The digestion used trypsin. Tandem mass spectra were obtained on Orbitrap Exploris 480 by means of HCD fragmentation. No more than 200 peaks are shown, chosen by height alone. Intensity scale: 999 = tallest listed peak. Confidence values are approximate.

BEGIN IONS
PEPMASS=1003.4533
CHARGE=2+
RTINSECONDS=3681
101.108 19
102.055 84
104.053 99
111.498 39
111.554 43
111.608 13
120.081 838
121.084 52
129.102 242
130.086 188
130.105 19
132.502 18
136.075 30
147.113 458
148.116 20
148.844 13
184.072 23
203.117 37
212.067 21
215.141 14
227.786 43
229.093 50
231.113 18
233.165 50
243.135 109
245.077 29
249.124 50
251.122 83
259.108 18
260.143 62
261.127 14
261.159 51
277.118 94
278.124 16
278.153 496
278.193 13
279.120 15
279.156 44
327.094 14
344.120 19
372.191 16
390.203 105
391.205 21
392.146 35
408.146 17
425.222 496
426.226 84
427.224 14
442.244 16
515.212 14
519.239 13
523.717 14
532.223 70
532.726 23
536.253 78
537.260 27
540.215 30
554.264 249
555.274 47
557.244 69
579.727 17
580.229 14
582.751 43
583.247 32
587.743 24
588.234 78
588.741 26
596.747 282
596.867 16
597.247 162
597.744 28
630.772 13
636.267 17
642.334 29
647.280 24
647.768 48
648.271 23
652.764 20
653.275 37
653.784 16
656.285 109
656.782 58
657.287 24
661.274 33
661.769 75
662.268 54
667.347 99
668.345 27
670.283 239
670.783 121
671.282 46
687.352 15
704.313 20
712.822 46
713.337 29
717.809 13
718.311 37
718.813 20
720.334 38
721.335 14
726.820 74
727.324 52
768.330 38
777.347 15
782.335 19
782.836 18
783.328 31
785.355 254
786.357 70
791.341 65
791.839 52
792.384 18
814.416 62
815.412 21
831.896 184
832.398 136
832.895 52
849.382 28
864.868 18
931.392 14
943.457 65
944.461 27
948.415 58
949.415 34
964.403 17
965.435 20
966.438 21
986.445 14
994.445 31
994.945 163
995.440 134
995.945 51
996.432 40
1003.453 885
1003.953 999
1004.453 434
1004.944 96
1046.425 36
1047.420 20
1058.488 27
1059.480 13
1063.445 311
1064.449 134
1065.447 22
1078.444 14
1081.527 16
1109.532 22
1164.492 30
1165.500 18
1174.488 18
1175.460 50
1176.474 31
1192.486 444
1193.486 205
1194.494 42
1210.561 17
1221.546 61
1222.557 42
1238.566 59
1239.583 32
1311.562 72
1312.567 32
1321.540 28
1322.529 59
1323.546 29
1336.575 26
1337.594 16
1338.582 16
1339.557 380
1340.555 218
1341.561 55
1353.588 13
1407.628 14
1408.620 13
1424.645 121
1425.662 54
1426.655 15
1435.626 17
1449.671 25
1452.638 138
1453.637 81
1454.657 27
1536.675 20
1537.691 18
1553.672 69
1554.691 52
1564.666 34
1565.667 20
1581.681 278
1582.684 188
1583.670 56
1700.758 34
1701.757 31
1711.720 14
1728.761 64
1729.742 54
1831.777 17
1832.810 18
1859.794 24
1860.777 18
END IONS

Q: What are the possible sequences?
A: NNDGRIDYDEFLEFMK
Confidence: 0.99

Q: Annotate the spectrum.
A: 147.113 y1; 278.153 y2; 425.222 y3; 554.264 y4; 667.347 y5; 814.416 y6; 943.457 y7; 1058.488 y8; 1221.546 y9; 1336.575 y10; 1449.671 y11; 831.896 y13^2; 229.093 b2; 344.120 b3; 557.244 b5; 785.355 b7; 948.415 b8; 1063.445 b9; 532.223 b9^2; 1192.486 b10; 596.747 b10^2; 1339.557 b11; 670.283 b11^2; 1452.638 b12; 726.820 b12^2; 1581.681 b13; 791.341 b13^2; 1728.761 b14; 1859.794 b15; 129.102 y1-H2O; 130.086 y1-NH3; 260.143 y2-H2O; 261.127 y2-NH3; 536.253 y4-H2O; 212.067 b2-NH3; 327.094 b3-NH3; 540.215 b5-NH3; 768.330 b7-NH3; 931.392 b8-NH3; 1046.425 b9-NH3; 523.717 b9-NH3^2; 1174.488 b10-H2O; 1175.460 b10-NH3; 587.743 b10-H2O^2; 588.234 b10-NH3^2; 1321.540 b11-H2O; 1322.529 b11-NH3; 661.274 b11-H2O^2; 661.769 b11-NH3^2; 1435.626 b12-NH3; 718.311 b12-NH3^2; 1564.666 b13-NH3; 782.335 b13-H2O^2; 1711.720 b14-NH3; 1164.492 a10; 1311.562 a11; 1424.645 a12; 1700.758 a14; 994.445 prec-H2O^2; 994.945 prec-NH3^2; 1003.453 prec^2; 215.141 LE-CO internal; 233.165 FL-CO internal; 243.135 LE internal; 245.077 DE internal; 249.124 EF-CO internal; 259.108 EF-H2O internal; 261.159 FL internal; 277.118 EF internal; 372.191 EFL-H2O internal; 390.203 EFL internal; 392.146 DEF internal; 442.244 DGRI internal; 101.108 immonium K; 102.055 immonium E; 104.053 immonium M; 120.081 immonium F; 136.075 immonium Y; 121.084 immonium F iso1; 130.105 y1-H2O iso1; 148.116 y1 iso1; 278.124 EF internal iso1; 279.156 y2 iso1; 391.205 EFL internal iso1; 426.226 y3 iso1; 532.726 b9^2 iso1; 537.260 y4-H2O iso1; 597.247 b10^2 iso1; 597.744 b10^2 iso2; 662.268 b11-NH3^2 iso1; 668.345 y5 iso1; 670.783 b11^2 iso1; 671.282 b11^2 iso2; 718.813 b12-NH3^2 iso1; 727.324 b12^2 iso1; 782.836 b13-H2O^2 iso1; 786.357 b7 iso1; 791.839 b13^2 iso1; 815.412 y6 iso1; 832.398 y13^2 iso1; 832.895 y13^2 iso2; 944.461 y7 iso1; 949.415 b8 iso1; 995.440 prec-NH3^2 iso1; 995.945 prec-NH3^2 iso2; 1003.953 prec^2 iso1; 1004.453 prec^2 iso2; 1047.420 b9-NH3 iso1; 1064.449 b9 iso1; 1065.447 b9 iso2; 1165.500 a10 iso1; 1193.486 b10 iso1; 1194.494 b10 iso2; 1222.557 y9 iso1; 1312.567 a11 iso1; 1340.555 b11 iso1; 1341.561 b11 iso2; 1453.637 b12 iso1; 1565.667 b13-NH3 iso1; 1582.684 b13 iso1; 1701.757 a14 iso1

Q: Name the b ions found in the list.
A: b2, b3, b5, b7, b8, b9, b10, b11, b12, b13, b14 and b15.

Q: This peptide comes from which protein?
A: Troponin C, slow skeletal and cardiac muscles (Tnnc1, P19123), residues 143 to 158.

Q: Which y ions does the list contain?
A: y1, y2, y3, y4, y5, y6, y7, y8, y9, y10, y11 and y13.

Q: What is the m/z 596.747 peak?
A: The peak at m/z 596.747 belongs to b10^2, i.e. the first 10 residues (NNDGRIDYDE), charge 2+.